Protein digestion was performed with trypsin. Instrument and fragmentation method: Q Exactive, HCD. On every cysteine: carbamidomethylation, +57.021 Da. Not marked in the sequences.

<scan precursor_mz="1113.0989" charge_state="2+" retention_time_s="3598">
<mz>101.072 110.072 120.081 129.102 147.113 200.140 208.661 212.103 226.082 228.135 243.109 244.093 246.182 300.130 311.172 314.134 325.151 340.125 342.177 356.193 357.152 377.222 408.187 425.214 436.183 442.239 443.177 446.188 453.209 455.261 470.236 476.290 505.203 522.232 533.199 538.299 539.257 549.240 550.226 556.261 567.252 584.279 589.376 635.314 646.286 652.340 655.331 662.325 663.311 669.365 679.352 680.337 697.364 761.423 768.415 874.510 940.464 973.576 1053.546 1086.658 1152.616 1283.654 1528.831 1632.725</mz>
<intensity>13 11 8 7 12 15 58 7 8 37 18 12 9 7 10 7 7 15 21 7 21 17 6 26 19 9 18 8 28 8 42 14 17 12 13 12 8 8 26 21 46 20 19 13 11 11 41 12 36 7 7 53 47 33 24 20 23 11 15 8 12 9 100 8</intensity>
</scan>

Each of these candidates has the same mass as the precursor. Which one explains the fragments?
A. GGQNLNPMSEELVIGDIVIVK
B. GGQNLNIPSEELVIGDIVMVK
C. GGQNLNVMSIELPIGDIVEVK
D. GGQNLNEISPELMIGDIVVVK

B fits best. Matched b and y ions per candidate: 6 for A, 15 for B, 6 for C and 8 for D.

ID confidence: very high
Interpreted peaks:
147.113,y1+ +K
246.182,y2+ +V
377.222,y3+ +M
476.290,y4+ +V
589.376,y5+ +I
761.423,y7+ +GD
874.510,y8+ +I
973.576,y9+ +V
1086.658,y10+ +L
1528.831,y14+
243.109,b3+ +GGQ
357.152,b4+ +N
470.236,b5+ +L
584.279,b6+ +N
697.364,b7+ +I
129.102,y1-H2O+
226.082,b3-NH3+
340.125,b4-NH3+
453.209,b5-NH3+
567.252,b6-NH3+
679.352,b7-H2O+
680.337,b7-NH3+
442.239,a5+
669.365,a7+
200.140,internal NL-CO
228.135,internal NL
300.130,internal GQN
314.134,internal PSE
342.177,internal NLN
356.193,internal QNL
443.177,internal PSEE
455.261,internal NLNI
556.261,internal PSEEL
655.331,internal PSEELV
101.072,Q immonium